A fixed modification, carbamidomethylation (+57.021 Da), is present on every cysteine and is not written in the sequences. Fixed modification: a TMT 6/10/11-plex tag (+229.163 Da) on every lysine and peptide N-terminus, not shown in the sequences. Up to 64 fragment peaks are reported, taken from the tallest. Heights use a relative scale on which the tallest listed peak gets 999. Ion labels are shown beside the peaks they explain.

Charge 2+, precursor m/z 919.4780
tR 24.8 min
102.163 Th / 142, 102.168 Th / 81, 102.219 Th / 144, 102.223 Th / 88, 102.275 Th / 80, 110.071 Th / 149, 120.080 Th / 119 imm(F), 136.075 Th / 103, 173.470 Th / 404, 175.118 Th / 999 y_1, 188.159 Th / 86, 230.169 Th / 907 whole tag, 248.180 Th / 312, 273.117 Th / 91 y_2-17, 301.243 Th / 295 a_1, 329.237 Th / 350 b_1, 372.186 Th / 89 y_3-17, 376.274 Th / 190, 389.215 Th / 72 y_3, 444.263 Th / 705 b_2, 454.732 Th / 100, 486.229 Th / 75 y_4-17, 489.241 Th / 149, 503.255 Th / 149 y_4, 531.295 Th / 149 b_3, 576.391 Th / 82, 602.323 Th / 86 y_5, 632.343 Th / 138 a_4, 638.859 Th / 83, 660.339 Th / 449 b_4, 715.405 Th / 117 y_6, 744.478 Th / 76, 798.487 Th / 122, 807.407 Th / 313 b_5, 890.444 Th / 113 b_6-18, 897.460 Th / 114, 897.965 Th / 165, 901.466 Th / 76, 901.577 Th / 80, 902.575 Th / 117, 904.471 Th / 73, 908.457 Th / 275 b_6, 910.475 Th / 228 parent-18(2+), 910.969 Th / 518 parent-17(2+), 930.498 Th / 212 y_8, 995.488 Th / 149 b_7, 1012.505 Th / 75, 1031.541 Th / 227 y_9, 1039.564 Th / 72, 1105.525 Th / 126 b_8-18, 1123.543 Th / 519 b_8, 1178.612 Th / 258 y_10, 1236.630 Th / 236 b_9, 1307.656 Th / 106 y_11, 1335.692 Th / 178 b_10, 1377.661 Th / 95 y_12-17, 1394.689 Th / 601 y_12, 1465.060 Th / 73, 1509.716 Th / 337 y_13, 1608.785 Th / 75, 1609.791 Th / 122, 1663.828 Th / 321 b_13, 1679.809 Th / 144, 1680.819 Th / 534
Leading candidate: VDSEFTSQIVNVDR 0.99
Elemental formula: C76[13C]4H129N20[15N]O28; Precursor error: -0.3 ppm; Matched intensity: 70%; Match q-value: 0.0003; Protein: KH RNA-binding domain-containing protein (CTHT_0029580, G0S8E3); Protein positions: 641-654; Measured neutral mass: 1836.941 Da; Order taken from the database: V12-D13

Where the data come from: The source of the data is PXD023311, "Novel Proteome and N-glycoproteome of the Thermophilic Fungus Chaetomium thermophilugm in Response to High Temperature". Sample organism: Thermochaetoides thermophila. The sample: strain: CGMCC 3.17990; material: mycelium; medium: CCM medium; time: 3 days growth; temperature: 30, 50 and 55 °C mixed in one TMT set; fraction: 12. Proteins were cut into peptides with trypsin. The spectra come from Q Exactive Plus, and fragmentation was by HCD.